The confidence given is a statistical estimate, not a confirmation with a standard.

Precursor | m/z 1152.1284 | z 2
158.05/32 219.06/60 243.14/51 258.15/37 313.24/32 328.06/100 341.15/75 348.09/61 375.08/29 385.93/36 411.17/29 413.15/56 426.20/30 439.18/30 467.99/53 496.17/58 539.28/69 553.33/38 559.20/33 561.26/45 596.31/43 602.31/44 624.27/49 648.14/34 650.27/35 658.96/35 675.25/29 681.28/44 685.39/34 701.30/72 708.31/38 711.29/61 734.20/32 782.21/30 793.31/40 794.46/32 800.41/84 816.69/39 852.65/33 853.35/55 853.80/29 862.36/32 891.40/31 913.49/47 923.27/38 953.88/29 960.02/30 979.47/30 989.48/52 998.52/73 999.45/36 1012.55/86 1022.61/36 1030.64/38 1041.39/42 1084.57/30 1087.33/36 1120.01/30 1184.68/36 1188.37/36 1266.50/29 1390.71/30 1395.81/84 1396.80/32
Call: LGLEPAPDDPNTAVIVVNIVEK (prob. 99%)
Mods: none
Monoisotopic mass: 2302.2420 Da
Error: +0.1 ppm
Intensity explained: 24%
Protein's organism: Trichodesmium erythraeum
Residues whose order the peaks leave open: L1-E4, P5-D8, P10-N11, T12-A13, N18-I19, V20-K22
Peaks accounted for:
158.05/32[?] 219.06/60[?] 243.14/51[?] 258.15/37[?] 313.24/32[?] 328.06/100[?] 341.15/75[?] 348.09/61[?] 375.08/29[y3] 385.93/36[?] 411.17/29[?] 413.15/56[b4] 426.20/30[?] 439.18/30[?] 467.99/53[?] 496.17/58[?] 539.28/69[?] 553.33/38[?] 559.20/33[?] 561.26/45[?] 596.31/43[?] 602.31/44[y5] 624.27/49[?] 648.14/34[?] 650.27/35[a7 or y12++] 658.96/35[?] 675.25/29[?] 681.28/44[?] 685.39/34[?] 701.30/72[y6] 708.31/38[?] 711.29/61[?] 734.20/32[?] 782.21/30[?] 793.31/40[b8] 794.46/32[?] 800.41/84[y7] 816.69/39[?] 852.65/33[?] 853.35/55[?] 853.80/29[?] 862.36/32[?] 891.40/31[?] 913.49/47[y8] 923.27/38[?] 953.88/29[?] 960.02/30[?] 979.47/30[?] 989.48/52[?] 998.52/73[?] 999.45/36[?] 1012.55/86[y9] 1022.61/36[?] 1030.64/38[?] 1041.39/42[?] 1084.57/30[?] 1087.33/36[?] 1120.01/30[?] 1184.68/36[y11] 1188.37/36[?] 1266.50/29[?] 1390.71/30[b14] 1395.81/84[y13] 1396.80/32[y13 13C]

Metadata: Species: Trichodesmium erythraeum IMS101. Proteins extracted, embedded in polyacrylamide tube gel, reduced, alkylated, trypsin digested, peptides extracted; label-free LC-MS/MS on Orbitrap Fusion. Sample details: strain: IMS101. Protease for the digest: trypsin. Mass spectrometer used: Orbitrap Fusion. Expect fragment mass errors of up to 0.5 m/z.